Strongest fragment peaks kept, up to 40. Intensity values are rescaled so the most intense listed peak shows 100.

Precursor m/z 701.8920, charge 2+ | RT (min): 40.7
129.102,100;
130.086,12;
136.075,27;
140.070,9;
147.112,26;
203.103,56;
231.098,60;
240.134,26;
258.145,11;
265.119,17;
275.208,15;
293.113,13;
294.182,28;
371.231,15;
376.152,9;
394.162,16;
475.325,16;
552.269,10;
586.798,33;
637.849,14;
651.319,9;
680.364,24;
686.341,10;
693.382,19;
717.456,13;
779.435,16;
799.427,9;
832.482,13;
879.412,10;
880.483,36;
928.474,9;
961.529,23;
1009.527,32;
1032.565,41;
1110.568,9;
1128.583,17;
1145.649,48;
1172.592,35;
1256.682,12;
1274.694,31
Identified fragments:
147.112	y1 +K
275.208	y2 +K
475.325	y4 +SL
717.456	y6 +IE
832.482	y7 +D
961.529	y8 +E
1032.565	y9 +A
1145.649	y10 +L
1274.694	y11 +E
637.849	y11²⁺
258.145	b2 +KE
371.231	b3 +L
686.341	b6 +AED
799.427	b7 +I
928.474	b8 +E
1128.583	b10 +SL
1256.682	b11 +K
129.102	y1-H2O
130.086	y1-NH3
240.134	b2-H2O
1110.568	b10-H2O
693.382	parent-NH3²⁺
Best match: KELAEDIESLKK (0.99)
Modified residues: none | Elemental formula: C61H107N15O22 | Calculated mass: 1401.7715 Da | Explained intensity: 52% | Bonds covered: 10 of 11 | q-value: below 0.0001 | Precursor neutral mass: 1401.769 Da
Another precursor seems to contribute: TEYETVKEEFK, charge 2, m/z 701.84; its peaks: b2 231.098, y2 294.182, b3 394.162, y4 552.269, y5 680.364, y6 779.435, y7 880.483, y8 1009.527, y9 1172.592

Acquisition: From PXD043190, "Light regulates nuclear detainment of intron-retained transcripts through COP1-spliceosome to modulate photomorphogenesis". The sample was sourced from Arabidopsis thaliana. Sample conditions: genotype: DCS2 overexpression (YFP tag); treatment: immunoprecipitation bait DCS2 (YFP tag). Proteins were subjected to digestion with trypsin. Peptides were fragmented with HCD and the spectra were recorded on Orbitrap Fusion.